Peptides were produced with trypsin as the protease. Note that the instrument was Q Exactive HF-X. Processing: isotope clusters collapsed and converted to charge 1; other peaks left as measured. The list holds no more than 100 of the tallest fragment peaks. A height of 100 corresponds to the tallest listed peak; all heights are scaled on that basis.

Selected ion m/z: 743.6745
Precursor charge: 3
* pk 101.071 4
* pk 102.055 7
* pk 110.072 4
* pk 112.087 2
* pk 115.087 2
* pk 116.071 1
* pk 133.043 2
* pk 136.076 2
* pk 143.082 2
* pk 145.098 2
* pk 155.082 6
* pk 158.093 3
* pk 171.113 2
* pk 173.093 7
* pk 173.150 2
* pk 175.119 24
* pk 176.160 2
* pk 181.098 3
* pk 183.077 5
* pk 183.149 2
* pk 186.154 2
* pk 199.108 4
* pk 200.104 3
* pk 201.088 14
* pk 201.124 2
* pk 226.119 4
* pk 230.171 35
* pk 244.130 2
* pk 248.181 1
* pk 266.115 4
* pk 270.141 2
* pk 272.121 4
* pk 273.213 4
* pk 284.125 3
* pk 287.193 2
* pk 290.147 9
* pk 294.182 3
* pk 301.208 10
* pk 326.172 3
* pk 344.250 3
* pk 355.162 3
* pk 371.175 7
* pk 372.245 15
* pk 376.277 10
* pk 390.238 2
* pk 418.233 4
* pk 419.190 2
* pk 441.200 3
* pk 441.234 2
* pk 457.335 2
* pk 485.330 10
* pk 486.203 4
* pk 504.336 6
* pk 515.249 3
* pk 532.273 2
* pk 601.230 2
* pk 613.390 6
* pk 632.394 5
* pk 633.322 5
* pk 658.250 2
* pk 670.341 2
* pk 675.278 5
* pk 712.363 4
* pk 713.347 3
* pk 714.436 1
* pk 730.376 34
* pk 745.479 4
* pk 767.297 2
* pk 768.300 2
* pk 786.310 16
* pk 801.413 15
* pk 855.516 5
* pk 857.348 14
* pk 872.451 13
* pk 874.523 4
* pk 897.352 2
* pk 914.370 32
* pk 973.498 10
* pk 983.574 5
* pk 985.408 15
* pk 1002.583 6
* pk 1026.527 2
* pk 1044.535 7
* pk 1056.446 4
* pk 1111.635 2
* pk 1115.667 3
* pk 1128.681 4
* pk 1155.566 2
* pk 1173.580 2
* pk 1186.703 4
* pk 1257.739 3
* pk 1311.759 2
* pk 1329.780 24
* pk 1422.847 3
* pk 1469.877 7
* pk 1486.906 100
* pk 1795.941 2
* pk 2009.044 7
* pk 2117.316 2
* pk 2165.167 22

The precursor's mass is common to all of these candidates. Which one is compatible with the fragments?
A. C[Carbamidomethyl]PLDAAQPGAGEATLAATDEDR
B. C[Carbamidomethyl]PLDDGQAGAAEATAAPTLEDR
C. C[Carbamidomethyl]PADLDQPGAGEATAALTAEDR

(B)

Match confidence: 99%
Fragment assignments: y1 +R 175.119; y2 +D 290.147; y3 +E 419.190; y4 +L 532.273; y5 +T 633.322; y6 +P 730.376; y7 +A 801.413; y8 +A 872.451; y9 +T 973.498; y10 +A 1044.535; y11 +E 1173.580; b3 +C[Carbamidomethyl]PL 371.175; b4 +D 486.203; b5 +D 601.230; b6 +G 658.250; b7 +Q 786.310; b8 +A 857.348; b9 +G 914.370; b10 +A 985.408; b11 +A 1056.446; y1-NH3 158.093; y4-NH3 515.249; y6-H2O 712.363; y6-NH3 713.347; y10-H2O 1026.527; y11-H2O 1155.566; b7-H2O 768.300; a1 133.043; int. AGA 200.104; int. ATA-H2O 226.119; int. ATA 244.130; int. PLD 326.172; int. PLDD 441.200; int. PTLE 441.234; imm Q 101.071; imm E 102.055; imm R-NH3 112.087